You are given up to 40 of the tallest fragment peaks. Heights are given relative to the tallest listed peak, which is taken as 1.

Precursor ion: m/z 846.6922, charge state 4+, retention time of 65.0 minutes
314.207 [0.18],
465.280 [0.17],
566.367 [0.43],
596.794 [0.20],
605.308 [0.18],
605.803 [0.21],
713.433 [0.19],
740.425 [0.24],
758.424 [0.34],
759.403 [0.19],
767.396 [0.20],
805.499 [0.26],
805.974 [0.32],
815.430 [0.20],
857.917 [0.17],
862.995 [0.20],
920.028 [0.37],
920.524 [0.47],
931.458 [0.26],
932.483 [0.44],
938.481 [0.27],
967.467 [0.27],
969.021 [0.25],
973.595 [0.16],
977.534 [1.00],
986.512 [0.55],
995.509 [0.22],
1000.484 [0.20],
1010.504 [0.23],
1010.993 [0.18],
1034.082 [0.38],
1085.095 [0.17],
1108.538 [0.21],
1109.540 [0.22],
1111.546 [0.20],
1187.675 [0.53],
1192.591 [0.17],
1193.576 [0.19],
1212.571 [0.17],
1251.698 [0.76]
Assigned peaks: no ion series assigned
Candidates: no reliable match
Neutral mass: 3382.740 Da

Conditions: The sample was obtained from Homo sapiens. The protease used was trypsin. Data were collected with HCD fragmentation on Q Exactive.